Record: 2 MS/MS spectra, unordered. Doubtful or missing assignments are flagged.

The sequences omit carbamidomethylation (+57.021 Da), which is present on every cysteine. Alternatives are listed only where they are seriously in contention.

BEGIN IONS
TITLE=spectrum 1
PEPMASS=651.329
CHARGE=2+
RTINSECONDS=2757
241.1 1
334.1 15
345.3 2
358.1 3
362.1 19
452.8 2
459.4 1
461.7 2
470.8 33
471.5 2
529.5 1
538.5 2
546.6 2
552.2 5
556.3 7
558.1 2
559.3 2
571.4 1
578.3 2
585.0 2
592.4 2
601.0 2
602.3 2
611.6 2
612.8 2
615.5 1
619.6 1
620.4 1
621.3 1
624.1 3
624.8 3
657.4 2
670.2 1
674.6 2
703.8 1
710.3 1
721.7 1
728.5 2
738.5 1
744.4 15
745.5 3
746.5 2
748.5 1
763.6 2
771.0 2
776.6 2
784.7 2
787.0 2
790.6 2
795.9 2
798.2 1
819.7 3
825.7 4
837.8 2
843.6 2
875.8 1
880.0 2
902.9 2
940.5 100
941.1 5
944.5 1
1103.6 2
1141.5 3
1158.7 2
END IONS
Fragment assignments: nothing assigned
Candidate: no peptide assigned

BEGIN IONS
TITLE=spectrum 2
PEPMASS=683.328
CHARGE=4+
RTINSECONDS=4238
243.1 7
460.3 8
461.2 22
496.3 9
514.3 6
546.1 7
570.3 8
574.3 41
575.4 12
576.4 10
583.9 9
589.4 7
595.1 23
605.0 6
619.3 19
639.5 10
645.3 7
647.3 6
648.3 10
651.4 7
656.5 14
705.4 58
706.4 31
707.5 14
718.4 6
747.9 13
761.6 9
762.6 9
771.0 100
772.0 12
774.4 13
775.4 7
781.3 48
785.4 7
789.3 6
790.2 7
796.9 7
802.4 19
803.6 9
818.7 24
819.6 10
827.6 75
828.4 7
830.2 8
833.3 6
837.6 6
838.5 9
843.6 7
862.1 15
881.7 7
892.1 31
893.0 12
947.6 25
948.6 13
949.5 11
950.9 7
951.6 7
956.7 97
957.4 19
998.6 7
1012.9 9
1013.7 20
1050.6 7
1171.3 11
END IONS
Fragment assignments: 460.3 is y4, 574.3 is y5, 705.4 is y6, 619.3 is b5, 718.4 is b6, 833.3 is b7, 771.0 is b13 2+, 827.6 is b14 2+, 956.7 is b16 2+, 1012.9 is b17 2+, 1171.3 is b20 2+, 781.3 is b20 3+, 862.1 is b22 3+, 595.1 is b15 3+ or y15 3+, 818.7 is y7 or b14-H2O 2+, 892.1 is y15 2+ or b15 2+, 947.6 is y8 or b8, 575.4 is y5 iso1, 706.4 is y6 iso1
Candidate: REDSMVDNSQHLQIEELMNALEK isolated at M+1 (0.90)

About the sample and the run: Peptides were generated by digestion with trypsin. The experiment used CID for fragmentation. The fragment scans are low resolution (about ±0.5 m/z).